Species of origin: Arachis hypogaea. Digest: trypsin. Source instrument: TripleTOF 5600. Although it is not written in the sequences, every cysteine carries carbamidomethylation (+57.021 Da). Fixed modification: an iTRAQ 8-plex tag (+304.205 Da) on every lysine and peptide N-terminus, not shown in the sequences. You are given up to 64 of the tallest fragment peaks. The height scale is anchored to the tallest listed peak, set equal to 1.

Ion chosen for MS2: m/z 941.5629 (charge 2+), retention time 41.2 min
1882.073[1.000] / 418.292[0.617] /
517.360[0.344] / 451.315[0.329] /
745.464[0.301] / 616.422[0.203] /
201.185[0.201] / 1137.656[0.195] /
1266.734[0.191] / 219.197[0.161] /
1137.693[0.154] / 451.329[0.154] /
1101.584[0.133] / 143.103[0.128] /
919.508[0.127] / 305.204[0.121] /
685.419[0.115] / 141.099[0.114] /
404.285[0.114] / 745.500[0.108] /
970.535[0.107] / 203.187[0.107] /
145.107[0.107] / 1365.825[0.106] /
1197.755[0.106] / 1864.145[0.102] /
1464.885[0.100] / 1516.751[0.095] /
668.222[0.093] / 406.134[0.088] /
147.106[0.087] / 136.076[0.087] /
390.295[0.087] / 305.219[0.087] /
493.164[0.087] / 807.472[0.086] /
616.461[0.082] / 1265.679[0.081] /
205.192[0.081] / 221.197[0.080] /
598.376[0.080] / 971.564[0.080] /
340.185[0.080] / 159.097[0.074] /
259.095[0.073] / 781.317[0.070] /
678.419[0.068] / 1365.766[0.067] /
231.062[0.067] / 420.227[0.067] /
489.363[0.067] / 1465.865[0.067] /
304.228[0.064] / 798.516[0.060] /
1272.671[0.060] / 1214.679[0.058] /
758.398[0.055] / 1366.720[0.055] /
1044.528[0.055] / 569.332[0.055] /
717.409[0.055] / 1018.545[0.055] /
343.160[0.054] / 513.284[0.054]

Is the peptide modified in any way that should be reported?
No, nothing to report.

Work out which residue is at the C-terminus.
It is lysine (K).

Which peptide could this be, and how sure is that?
- IVVEPEILSFK: 99%

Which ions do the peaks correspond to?
m/z 340.185: int. PEI
m/z 390.295: a1
m/z 418.292: b1
m/z 451.315: y1
m/z 489.363: a2
m/z 517.360: b2
m/z 569.332: y7²⁺
m/z 598.376: y2
m/z 616.422: b3
m/z 685.419: y3
m/z 745.464: b4
m/z 798.516: y4
m/z 971.564: b6
m/z 1137.693: y7
m/z 1197.755: b8
m/z 1266.734: y8
m/z 1365.766: y9
m/z 1464.885: y10

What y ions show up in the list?
y1, y2, y3, y4, y7, y8, y9 and y10.